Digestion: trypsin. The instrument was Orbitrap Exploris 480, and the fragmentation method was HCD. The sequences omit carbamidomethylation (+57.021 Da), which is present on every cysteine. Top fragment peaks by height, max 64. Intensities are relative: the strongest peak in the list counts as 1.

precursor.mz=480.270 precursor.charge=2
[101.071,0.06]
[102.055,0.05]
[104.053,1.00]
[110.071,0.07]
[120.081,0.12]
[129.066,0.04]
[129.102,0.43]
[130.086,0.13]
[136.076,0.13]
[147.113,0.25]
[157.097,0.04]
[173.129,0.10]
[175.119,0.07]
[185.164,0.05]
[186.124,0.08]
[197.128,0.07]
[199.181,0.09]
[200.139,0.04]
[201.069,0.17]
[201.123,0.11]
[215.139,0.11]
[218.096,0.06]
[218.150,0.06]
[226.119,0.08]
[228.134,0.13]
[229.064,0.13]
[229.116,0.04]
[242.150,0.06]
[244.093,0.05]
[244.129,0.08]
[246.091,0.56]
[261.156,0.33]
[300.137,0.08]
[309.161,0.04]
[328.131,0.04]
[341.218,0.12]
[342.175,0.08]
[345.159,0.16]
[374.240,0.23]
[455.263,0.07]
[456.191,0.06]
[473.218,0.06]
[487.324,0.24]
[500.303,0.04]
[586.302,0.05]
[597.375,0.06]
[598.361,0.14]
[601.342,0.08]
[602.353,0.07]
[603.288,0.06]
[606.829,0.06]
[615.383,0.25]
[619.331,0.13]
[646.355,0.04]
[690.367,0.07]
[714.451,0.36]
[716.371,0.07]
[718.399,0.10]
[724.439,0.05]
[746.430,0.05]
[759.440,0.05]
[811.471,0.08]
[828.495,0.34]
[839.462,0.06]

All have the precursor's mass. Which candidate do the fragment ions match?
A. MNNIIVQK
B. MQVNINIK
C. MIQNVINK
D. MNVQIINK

Answer: D
The b and y ions that match come to 8 for A, 6 for B, 5 for C and 11 for D.

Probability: 0.99
Ion assignments:
m/z 101.071: immonium Q
m/z 104.053: immonium M
m/z 129.102: y1-H2O
m/z 130.086: y1-NH3
m/z 147.113: y1
m/z 200.139: internal-VQ-CO
m/z 218.096: a2
m/z 228.134: internal-VQ
m/z 229.064: b2-NH3
m/z 242.150: internal-QI
m/z 244.129: y2-NH3
m/z 246.091: b2
m/z 261.156: y2
m/z 328.131: b3-NH3
m/z 341.218: internal-VQI
m/z 342.175: internal-NVQ
m/z 345.159: b3
m/z 374.240: y3
m/z 455.263: internal-NVQI
m/z 456.191: b4-NH3
m/z 473.218: b4
m/z 487.324: y4
m/z 586.302: b5
m/z 598.361: y5-NH3
m/z 615.383: y5
m/z 714.451: y6
m/z 811.471: y7-NH3
m/z 828.495: y7